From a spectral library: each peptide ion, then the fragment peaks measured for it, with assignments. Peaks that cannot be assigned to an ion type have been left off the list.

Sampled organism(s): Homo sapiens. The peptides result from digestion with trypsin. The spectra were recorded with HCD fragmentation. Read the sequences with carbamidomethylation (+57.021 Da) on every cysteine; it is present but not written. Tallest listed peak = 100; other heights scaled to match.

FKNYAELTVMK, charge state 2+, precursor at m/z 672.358
104.054	5	imm M
120.081	19	imm F
129.103	100	y1-H2O
130.086	5	y1-NH3
136.076	16	imm Y
147.113	11	y1
259.145	2	b2-NH3
276.171	23	b2
278.115	4	internal-NY
278.154	12	y2
349.153	3	internal-NYA
373.190	2	b3-NH3
377.223	5	y3
390.215	9	b3
478.195	3	internal-NYAE
478.271	8	y4
591.360	6	y5
598.822	10	y10++
663.842	2	precursor-NH3++
720.399	6	y6
791.435	15	y7
949.476	2	b8-H2O
954.498	15	y8
1051.515	3	y9-NH3
1068.542	41	y9
Reliability: very high, 99%

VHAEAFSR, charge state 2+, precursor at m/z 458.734
110.071	27	imm H
112.087	2	imm R-NH3
120.081	3	imm F
158.093	5	y1-NH3
175.119	15	y1
181.108	5	internal-HA-CO
201.088	2	internal-AE
209.104	11	internal-HA
209.140	16	a2
237.135	35	b2
245.124	5	y2-NH3
262.150	2	y2
272.124	5	internal-AEA
308.172	5	b3
392.193	3	y3-NH3
400.196	4	y7-H2O++
409.201	55	y7++
480.256	15	y4
609.300	26	y5
662.325	4	y6-H2O
663.309	2	y6-NH3
680.337	100	y6
817.395	5	y7
Reliability: very high, 99%

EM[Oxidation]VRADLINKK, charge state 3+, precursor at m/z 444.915
102.055	50	a1
129.102	70	y1-H2O
130.086	23	y1-NH3
147.112	40	y1
213.087	34	b2-CH4SO
243.145	27	internal-NK
257.626	29	b4-H2O++
259.075	57	b2-H2O
275.207	24	y2
308.212	18	y5++
343.173	21	internal-RAD
350.659	22	b6-H2O++
372.226	15	y3-NH3
389.250	87	y3
423.583	36	precursor-CH4SO+++
438.911	65	precursor-H2O+++
479.294	49	y8++
502.333	86	y4
528.830	100	y9++
602.344	32	y10++
700.308	81	b6-H2O
813.391	28	b7-H2O
Reliability: very high, 99%

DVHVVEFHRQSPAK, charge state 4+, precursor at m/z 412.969
102.055	16	imm E
110.071	71	imm H
120.081	38	imm F
129.102	28	y1-H2O
130.087	23	y1-NH3
147.113	33	y1
187.108	100	a2
209.140	17	internal-VH-CO
215.102	10	b2
237.135	27	internal-VH
275.156	10	y7+++
315.202	15	y3
324.182	11	y8+++
343.701	11	y6++
352.162	42	b3
359.446	27	y12++++
359.697	23	y12++++ iso1
384.213	9	y13++++
384.462	8	y13++++ iso1
408.712	12	precursor-NH3++++
433.239	10	y11+++
445.560	9	b11+++
451.229	23	b4
478.925	59	y12+++
485.766	23	y8++
541.283	11	y9-H2O++
550.290	39	precursor+++
599.822	31	y10++
649.356	15	y11++
667.836	9	b11++
679.345	11	b6
Reliability: very high, 99%